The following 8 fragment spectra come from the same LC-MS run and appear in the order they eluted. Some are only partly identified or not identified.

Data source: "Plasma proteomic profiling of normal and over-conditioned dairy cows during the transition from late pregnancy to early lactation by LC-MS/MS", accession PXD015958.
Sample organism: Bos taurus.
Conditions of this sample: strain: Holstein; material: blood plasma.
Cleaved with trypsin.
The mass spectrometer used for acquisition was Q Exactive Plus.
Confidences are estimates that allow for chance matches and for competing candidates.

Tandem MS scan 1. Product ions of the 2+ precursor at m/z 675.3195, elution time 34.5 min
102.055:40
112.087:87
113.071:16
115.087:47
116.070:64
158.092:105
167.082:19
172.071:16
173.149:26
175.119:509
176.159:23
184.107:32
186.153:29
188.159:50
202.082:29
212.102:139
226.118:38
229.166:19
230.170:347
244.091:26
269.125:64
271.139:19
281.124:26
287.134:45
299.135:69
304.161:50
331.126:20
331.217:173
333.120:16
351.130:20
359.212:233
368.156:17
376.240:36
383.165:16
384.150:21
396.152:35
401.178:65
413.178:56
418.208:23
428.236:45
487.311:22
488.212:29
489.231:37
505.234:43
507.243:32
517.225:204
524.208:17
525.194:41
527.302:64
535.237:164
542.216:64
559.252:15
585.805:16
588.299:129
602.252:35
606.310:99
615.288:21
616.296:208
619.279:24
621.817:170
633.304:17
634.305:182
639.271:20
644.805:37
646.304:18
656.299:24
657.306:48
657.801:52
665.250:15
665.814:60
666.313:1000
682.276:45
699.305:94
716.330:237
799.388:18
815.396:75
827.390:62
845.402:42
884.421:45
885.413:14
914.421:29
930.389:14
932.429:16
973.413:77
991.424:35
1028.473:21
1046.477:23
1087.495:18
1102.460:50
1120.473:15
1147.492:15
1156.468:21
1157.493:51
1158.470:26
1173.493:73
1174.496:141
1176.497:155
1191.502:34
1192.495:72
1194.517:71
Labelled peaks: -
Ranked matches: no confident match

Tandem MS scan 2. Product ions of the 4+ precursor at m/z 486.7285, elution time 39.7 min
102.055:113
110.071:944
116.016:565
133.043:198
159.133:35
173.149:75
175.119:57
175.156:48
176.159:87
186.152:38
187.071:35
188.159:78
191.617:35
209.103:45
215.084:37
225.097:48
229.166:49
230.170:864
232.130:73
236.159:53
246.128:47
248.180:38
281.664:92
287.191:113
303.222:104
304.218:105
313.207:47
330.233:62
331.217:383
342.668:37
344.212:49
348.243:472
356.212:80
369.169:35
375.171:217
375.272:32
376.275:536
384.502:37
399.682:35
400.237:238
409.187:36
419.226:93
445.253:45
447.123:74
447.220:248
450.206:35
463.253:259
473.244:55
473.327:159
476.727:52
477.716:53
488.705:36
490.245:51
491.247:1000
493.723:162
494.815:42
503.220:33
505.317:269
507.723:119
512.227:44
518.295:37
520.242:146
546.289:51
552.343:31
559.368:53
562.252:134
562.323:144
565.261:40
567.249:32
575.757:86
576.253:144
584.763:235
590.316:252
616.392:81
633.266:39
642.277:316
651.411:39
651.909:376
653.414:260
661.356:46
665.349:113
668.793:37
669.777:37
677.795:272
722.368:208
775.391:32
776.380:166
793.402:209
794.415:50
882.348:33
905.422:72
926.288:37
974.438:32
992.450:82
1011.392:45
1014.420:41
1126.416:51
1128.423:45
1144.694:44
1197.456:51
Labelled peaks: -
Ranked matches: unknown

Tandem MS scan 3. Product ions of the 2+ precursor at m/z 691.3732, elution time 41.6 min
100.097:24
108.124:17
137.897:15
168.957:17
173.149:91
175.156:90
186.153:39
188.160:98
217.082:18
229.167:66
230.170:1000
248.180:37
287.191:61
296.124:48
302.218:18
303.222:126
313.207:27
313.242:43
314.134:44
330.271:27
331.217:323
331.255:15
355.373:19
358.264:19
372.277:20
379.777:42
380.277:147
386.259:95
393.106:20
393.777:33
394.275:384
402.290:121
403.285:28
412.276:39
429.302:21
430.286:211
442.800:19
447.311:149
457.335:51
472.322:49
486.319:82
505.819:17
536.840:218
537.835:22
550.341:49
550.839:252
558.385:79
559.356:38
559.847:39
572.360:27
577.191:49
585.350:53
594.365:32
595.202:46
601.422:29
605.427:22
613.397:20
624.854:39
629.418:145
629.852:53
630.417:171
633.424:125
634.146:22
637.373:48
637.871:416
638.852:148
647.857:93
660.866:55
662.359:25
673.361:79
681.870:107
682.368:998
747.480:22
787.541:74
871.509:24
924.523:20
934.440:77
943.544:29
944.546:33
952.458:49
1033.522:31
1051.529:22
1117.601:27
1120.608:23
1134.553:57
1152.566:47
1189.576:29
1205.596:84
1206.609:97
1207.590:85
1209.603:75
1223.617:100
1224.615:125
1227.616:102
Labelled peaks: -
Ranked matches: no confident match

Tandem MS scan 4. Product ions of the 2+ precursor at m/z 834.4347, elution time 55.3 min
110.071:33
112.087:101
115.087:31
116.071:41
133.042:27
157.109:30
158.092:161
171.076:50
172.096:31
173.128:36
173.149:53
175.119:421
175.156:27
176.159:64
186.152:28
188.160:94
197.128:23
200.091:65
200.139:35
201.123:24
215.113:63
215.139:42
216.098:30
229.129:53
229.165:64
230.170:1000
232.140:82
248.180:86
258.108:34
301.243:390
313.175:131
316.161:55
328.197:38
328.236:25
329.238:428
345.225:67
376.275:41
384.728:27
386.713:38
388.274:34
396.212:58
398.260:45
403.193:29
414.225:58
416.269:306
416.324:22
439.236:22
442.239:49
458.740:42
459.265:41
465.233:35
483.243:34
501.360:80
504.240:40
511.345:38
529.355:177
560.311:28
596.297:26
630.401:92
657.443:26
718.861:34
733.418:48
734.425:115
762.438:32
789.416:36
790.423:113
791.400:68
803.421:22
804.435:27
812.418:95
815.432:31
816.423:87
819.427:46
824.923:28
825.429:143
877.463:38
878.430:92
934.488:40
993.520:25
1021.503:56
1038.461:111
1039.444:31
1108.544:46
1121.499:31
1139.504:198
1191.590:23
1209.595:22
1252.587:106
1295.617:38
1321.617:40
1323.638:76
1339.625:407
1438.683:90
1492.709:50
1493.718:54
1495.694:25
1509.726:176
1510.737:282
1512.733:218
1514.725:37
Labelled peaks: 175.12 y1, 232.14 y2, 345.23 y3, 459.27 y4, 560.31 y5, 791.40 y8, 878.43 y9, 1038.46 y10, 1139.50 y11, 1252.59 y12, 1339.63 y13, 329.24 b1, 416.27 b2, 529.36 b3, 630.40 b4, 790.42 b5, 877.46 b6, 934.49 b7, 1108.54 b9, 1209.60 b10, 1323.64 b11, 157.11 y1-H2O, 158.09 y1-NH3, 215.11 y2-NH3, 328.20 y3-NH3, 442.24 y4-NH3, 1121.50 y11-H2O, 1321.62 y13-H2O, 398.26 b2-H2O, 511.35 b3-H2O, 1191.59 b10-H2O, 301.24 a1, 388.27 a2, 501.36 a3, 762.44 a5, 825.43 precursor-H2O 2+, 173.13 int SI-CO, 197.13 int IT-H2O, 201.12 int SI, 215.14 int IT, 216.10 int TN, 112.09 immonium R-NH3, 133.04 immonium C(cam), 230.17 tag ion
Ranked matches:
1. (+229.16)-VSITC(+57.02)SGSSTNIGR	0.75

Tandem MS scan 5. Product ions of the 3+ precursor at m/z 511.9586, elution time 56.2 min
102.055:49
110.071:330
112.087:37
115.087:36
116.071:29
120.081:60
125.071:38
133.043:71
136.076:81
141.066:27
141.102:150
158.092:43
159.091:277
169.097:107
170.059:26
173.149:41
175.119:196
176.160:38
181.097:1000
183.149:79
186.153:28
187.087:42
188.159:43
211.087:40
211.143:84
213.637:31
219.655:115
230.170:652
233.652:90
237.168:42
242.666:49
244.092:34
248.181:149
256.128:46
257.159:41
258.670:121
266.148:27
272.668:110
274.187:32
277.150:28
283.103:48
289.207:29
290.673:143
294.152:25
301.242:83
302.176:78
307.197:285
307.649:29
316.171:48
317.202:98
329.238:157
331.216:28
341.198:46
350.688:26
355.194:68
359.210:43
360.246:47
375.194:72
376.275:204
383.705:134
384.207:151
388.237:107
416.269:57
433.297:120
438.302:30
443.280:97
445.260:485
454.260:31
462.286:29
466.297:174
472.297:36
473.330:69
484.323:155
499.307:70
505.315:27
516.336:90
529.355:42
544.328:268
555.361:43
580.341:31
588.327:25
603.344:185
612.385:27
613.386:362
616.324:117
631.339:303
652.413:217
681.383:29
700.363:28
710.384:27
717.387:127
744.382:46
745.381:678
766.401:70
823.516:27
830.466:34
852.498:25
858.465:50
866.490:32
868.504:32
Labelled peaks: 376.28 y1, 317.20 b1, 388.24 b2, 445.26 b3, 631.34 b4, 745.38 b5, 858.47 b6, 289.21 a1, 360.25 a2, 603.34 a4, 717.39 a5, 830.47 a6, 159.09 immonium W, 230.17 tag ion
Ranked matches:
1. (+229.16)-SAGWNIPMAK(+229.16) isolated at M+1	0.98
Calculated mass: 1531.8587 Da
Intensity explained: 30%
Backbone bonds with an ion: 7 of 9
Protein match: Serotransferrin (TF, Q29443)

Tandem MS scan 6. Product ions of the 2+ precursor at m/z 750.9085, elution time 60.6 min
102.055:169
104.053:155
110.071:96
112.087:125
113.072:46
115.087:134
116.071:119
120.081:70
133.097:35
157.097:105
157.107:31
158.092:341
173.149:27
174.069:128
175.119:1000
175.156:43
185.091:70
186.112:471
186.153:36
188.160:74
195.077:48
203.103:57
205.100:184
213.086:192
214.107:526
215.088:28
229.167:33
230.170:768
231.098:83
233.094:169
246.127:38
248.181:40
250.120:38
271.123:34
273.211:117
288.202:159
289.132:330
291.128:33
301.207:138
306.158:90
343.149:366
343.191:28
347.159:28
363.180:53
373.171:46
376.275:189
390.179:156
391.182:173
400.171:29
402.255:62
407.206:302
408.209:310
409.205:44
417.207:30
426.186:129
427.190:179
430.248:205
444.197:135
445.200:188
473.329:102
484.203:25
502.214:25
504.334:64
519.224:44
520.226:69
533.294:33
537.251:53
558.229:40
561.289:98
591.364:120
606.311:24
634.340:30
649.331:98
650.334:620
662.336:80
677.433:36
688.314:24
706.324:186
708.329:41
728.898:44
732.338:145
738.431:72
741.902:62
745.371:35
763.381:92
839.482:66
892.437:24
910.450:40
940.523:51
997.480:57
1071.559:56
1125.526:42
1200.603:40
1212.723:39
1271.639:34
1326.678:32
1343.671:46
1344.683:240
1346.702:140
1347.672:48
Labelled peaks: 376.28 y1, 504.33 y2, 591.36 y3, 738.43 y4, 839.48 y5, 940.52 y6, 1071.56 y7, 1200.60 y8, 301.21 b1, 430.25 b2, 561.29 b3, 662.34 b4, 763.38 b5, 910.45 b6, 997.48 b7, 1125.53 b8, 745.37 b5-H2O, 892.44 b6-H2O, 273.21 a1, 402.26 a2, 533.29 a3, 634.34 a4, 741.90 precursor-H2O 2+, 102.06 immonium E, 104.05 immonium M, 120.08 immonium F, 230.17 tag ion
Ranked matches:
1. (+229.16)-AEMTTFSQK(+229.16)	0.98
Calculated mass: 1499.8060 Da
Intensity explained: 24%
Backbone bonds with an ion: 8 of 8
Protein match: Conglutinin (CGN1, P23805)

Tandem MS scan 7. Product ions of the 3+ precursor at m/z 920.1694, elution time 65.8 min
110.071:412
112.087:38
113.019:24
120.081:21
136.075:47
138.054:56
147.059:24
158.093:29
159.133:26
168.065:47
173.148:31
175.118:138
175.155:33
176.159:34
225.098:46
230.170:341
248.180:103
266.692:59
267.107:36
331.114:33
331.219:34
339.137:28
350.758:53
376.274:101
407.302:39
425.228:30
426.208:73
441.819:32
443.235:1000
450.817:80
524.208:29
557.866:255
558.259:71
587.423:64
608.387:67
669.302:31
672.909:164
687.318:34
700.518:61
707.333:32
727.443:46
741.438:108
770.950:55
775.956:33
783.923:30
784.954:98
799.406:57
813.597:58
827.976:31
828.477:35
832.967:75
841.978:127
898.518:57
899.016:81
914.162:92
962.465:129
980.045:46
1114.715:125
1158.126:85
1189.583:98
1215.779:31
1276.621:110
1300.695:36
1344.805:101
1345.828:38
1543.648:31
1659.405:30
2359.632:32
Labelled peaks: 175.12 y1, 443.24 y4, 558.26 y5, 799.41 y7, 962.47 y8, 1189.58 y10, 1276.62 y11, 587.42 b1, 700.52 b2, 350.76 b2 2+, 813.60 b3, 407.30 b3 2+, 450.82 b4 2+, 1114.72 b6, 557.87 b6 2+, 1215.78 b7, 608.39 b7 2+, 1344.81 b8, 672.91 b8 2+, 741.44 b9 2+, 784.95 b10 2+, 841.98 b11 2+, 898.52 b12 2+, 980.05 b13 2+, 1158.13 b16 2+, 158.09 y1-NH3, 426.21 y4-NH3, 669.30 y6-NH3, 441.82 b4-H2O 2+, 775.96 b10-H2O 2+, 832.97 b11-H2O 2+, 914.16 precursor-NH3 3+, 225.10 int HS, 267.11 int EH, 339.14 int HSN, 110.07 immonium H, 112.09 immonium R-NH3, 136.08 immonium Y, 230.17 tag ion, 899.02 b12 2+ isotope
Ranked matches:
1. (+229.16)-K(+229.16)LISVDTEHSNIYLQN(+0.98)GPNR isolated at M+1	0.90
Calculated mass: 2756.4863 Da
Intensity explained: 81%
Backbone bonds with an ion: 15 of 19
Protein match: ferroxidase (CP, A0A3Q1NJB1)

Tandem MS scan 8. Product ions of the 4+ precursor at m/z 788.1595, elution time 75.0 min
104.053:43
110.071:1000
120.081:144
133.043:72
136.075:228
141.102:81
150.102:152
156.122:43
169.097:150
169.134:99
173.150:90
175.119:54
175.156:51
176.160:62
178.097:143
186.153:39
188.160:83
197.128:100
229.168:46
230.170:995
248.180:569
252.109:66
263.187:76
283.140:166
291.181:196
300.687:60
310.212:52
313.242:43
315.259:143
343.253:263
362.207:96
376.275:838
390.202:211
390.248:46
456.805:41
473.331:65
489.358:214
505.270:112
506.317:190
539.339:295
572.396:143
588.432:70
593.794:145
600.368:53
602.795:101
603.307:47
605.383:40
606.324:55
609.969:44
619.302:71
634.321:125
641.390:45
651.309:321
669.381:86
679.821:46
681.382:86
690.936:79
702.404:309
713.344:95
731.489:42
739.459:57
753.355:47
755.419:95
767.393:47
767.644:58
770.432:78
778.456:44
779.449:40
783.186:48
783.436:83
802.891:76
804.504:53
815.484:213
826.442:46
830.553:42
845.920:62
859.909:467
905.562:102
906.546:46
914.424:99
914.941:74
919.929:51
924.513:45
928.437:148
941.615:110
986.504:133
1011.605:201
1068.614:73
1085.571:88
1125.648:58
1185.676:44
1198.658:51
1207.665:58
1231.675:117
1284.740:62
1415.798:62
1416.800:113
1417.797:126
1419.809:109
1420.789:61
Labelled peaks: 376.28 y1, 539.34 y2, 702.40 y3, 815.48 y4, 1011.61 y6, 1125.65 y7, 924.51 y14 2+, 390.20 b1, 634.32 b3, 593.79 b8 2+, 651.31 b9 2+, 679.82 b10 2+, 753.36 b11 2+, 802.89 b12 2+, 859.91 b13 2+, 928.44 b14 2+, 619.30 b14 3+, 713.34 b17 3+, 919.93 b14-NH3 2+, 362.21 a1, 606.32 a3, 141.10 int PA-CO, 169.10 int PA, 169.13 int PV-CO, 197.13 int PV, 252.11 int NH, 283.14 int PAN, 310.21 int PVL, 110.07 immonium H, 120.08 immonium F, 133.04 immonium C(cam), 136.08 immonium Y, 230.17 tag ion
Ranked matches:
1. (+229.16)-C(+57.02)PFPSRPDN(+0.98)GFVNHPANPVLYYK(+229.16) isolated at M+1	0.90
Calculated mass: 3147.6006 Da
Intensity explained: 54%
Backbone bonds with an ion: 15 of 22
Protein match: Beta-2-glycoprotein 1 (APOH, P17690)